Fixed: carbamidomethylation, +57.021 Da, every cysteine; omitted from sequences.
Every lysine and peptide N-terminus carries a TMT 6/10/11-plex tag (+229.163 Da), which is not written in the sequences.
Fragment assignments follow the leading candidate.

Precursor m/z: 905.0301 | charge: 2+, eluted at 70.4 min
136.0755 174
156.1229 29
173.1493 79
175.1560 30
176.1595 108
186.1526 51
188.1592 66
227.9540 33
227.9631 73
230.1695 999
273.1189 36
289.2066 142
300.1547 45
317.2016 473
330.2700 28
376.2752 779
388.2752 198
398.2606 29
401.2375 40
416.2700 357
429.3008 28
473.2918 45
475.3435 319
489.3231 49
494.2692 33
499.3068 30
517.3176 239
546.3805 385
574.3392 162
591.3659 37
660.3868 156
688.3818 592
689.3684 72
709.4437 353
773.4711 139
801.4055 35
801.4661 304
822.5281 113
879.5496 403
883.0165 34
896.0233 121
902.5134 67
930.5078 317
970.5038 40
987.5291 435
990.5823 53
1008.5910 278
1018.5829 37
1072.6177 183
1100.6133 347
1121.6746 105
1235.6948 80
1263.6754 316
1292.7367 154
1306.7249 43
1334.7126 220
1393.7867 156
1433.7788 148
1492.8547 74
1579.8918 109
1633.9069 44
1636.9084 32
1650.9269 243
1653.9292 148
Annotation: 376.2752 (y1); 475.3435 (y2); 546.3805 (y3); 709.4437 (y4); 822.5281 (y5); 879.5496 (y6); 1008.5910 (y7); 1121.6746 (y8); 1292.7367 (y10); 1393.7867 (y11); 1492.8547 (y12); 317.2016 (b1); 416.2700 (b2); 517.3176 (b3); 574.3392 (b4); 688.3818 (b5); 801.4661 (b6); 930.5078 (b7); 987.5291 (b8); 1100.6133 (b9); 1263.6754 (b10); 1334.7126 (b11); 1433.7788 (b12); 990.5823 (y7-H2O); 398.2606 (b2-H2O); 499.3068 (b3-H2O); 970.5038 (b8-NH3); 289.2066 (a1); 388.2752 (a2); 489.3231 (a3); 660.3868 (a5); 773.4711 (a6); 902.5134 (a7); 1072.6177 (a9); 1306.7249 (a11); 896.0233 (precursor-H2O++); 273.1189 (int(TGN)); 300.1547 (int(IEG)); 136.0755 (imm(Y)); 230.1695 (intact tag)
ID: SVTGNIEGLYAVK 0.99
Mods: only the fixed ones | Formula: C76[13C]8H139N17[15N]2O24 | Error: +0.4 ppm | Observed mass: 1808.046 Da | Peptide ends: one end was not made by the enzyme

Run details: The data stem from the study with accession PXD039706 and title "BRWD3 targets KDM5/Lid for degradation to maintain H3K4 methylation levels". Sample organism: Drosophila melanogaster. The study asks how the Cul4-DDB1 substrate receptor BRWD3 controls H3K4 methylation in Drosophila. Anti-HA immunoprecipitates from embryos expressing BRWD3-HA and from Oregon-R control embryos (three biological replicates each) were TMT-labelled, pooled and analysed together to find BRWD3 interactors. Experimental condition: material: embryos; time: 18-24 h after egg laying; extract: anti-HA immunoprecipitation; mixed conditions: BRWD3-HA IP and Oregon-R control IP, 3 replicates each. Digest: trypsin. Instrument: Orbitrap Fusion, HCD.